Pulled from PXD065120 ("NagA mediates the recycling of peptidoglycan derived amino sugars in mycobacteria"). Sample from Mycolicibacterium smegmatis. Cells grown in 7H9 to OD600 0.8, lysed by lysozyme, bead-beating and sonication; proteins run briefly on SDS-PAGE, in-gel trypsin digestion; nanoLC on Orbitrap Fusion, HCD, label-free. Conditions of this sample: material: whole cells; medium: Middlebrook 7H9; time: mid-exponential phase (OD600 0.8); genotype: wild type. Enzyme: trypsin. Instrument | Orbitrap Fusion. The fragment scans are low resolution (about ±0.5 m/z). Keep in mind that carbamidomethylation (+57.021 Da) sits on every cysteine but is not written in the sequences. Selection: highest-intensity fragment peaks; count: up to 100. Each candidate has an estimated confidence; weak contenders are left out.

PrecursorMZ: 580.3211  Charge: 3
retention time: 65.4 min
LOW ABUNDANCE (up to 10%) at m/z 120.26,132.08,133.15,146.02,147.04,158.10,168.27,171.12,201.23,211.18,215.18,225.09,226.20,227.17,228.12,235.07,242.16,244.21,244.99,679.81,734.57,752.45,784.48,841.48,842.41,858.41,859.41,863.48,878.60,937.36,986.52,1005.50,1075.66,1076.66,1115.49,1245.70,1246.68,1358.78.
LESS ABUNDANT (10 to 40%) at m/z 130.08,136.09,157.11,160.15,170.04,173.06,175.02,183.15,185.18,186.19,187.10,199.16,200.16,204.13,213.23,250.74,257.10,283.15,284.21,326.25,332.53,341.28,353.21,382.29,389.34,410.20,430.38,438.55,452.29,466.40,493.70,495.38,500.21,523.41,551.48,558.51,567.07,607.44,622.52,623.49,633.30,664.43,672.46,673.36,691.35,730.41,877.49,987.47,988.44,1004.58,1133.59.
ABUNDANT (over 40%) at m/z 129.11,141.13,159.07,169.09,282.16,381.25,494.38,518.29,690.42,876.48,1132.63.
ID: PAIVLIGAQWGDEGKGK - confident
Modifications: none
Elemental formula: C79H127N21O23
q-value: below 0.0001
Species: Mycolicibacterium smegmatis
Order not shown by the fragments: P1-A2, G14-K15
Fragment annotation: 147.04 (y1), 204.13 (y2), 389.34 (y4), 518.29 (y5), 633.30 (y6), 690.42 (y7), 876.48 (y8), 1004.58 (y9), 1075.66 (y10), 1132.63 (y11), 567.07 (y11++), 1245.70 (y12), 623.49 (y12++), 1358.78 (y13), 679.81 (y13++), 169.09 (b2), 282.16 (b3), 381.25 (b4), 494.38 (b5), 607.44 (b6), 664.43 (b7), 863.48 (b9), 129.11 (y1-H2O), 673.36 (y7-NH3), 858.41 (y8-H2O), 986.52 (y9-H2O), 987.47 (y9-NH3), 1115.49 (y11-NH3), 141.13 (a2), 466.40 (a5), 159.07 (immonium W), 382.29 (b4 isotope), 495.38 (b5 isotope), 691.35 (y7 isotope), 877.49 (y8 isotope), 988.44 (y9-NH3 isotope), 1005.50 (y9 isotope), 1133.59 (y11 isotope), 1246.68 (y12 isotope)